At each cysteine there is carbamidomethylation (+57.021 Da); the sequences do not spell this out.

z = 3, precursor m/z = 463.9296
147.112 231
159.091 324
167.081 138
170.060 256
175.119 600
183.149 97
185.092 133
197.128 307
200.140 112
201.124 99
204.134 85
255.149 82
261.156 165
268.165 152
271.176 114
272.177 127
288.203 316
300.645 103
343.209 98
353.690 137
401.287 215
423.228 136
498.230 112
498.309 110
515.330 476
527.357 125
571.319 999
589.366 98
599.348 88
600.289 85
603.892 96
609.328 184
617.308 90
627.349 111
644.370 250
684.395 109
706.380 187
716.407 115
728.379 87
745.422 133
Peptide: RVSIDLPSVFEK, 0.99
Calculated mass: 1388.7664 Da
Explained intensity: 28%
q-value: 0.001
From protein: Arylamine N-acetyltransferase (nhoA, Q1LE20)
Measured neutral mass: 1388.767 Da
Peak identities:
ion	m/z
y1	147.112
b3	343.209
y6 2+	353.690
y3	423.228
b5	571.319
y5	609.328
b6	684.395
y6	706.380

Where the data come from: The sample under study is from Cupriavidus metallidurans CH34. Recorded for this sample: medium: Tris-buffered mineral salt medium with sodium gluconate. For digestion, trypsin was used. For these measurements the instrument was Orbitrap Exploris 480 and fragmentation was done by HCD.